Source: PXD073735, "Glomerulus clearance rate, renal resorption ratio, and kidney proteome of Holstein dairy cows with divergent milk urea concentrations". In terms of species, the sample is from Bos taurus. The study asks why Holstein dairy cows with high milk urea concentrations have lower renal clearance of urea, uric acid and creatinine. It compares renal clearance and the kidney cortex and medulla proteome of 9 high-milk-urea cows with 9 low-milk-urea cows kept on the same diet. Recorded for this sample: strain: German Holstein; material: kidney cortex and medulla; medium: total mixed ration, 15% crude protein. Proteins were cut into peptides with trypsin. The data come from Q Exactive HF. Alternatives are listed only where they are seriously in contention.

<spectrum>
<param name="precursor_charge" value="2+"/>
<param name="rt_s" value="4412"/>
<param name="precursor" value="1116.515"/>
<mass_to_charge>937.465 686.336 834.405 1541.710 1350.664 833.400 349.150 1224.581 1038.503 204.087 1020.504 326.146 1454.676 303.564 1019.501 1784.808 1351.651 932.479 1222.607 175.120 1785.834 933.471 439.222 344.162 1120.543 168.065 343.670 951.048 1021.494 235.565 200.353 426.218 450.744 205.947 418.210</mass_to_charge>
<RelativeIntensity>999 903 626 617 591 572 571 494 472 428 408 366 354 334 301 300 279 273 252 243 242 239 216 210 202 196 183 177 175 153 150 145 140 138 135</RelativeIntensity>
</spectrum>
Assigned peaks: y8 (937.465) | y9 +T (1038.503) | y10 +W (1224.581) | y12 +TE (1454.676) | y13 +S (1541.710) | y15 +GW (1784.808) | b3 +NSF (349.150) | y9-H2O (1020.504)
Candidate sequences:
- NSFVGWSTEWTPYSDQSIK	probable, 90%
Molecular formula: C102H142N24O33
Intensity explained: 35%
Backbone bonds with an ion: 7 of 18
Source protein: Angiotensin-converting enzyme 2 (ACE2, Q58DD0)
Protein's organism: Bos taurus